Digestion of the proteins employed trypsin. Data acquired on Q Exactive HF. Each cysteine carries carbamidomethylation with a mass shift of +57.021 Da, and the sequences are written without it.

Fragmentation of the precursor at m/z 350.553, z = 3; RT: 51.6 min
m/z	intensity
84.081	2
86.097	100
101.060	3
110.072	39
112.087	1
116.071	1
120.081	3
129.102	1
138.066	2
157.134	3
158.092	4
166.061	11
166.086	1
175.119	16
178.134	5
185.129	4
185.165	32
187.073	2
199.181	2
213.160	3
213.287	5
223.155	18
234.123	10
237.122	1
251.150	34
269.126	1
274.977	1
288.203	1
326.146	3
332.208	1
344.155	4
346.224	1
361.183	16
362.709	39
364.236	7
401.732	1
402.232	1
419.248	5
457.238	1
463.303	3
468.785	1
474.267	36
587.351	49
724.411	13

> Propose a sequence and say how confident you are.
LVLHLIGER, firm, 99%

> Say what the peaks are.
86.097 [immonium L/I] | 110.072 [immonium H] | 112.087 [immonium R-NH3] | 158.092 [y(1)-NH3] | 175.119 [y(1)] | 185.165 [a(2)] | 187.073 [internal GE] | 213.160 [b(2)] | 223.155 [internal LH-CO] | 251.150 [internal LH] | 344.155 [y(3)-NH3] | 361.183 [y(3)] | 362.709 [y(6)(2+)] | 364.236 [internal LHL] | 419.248 [y(7)(2+)] | 457.238 [y(4)-NH3] | 463.303 [b(4)] | 468.785 [y(8)(2+)] | 474.267 [y(4)] | 587.351 [y(5)] | 724.411 [y(6)]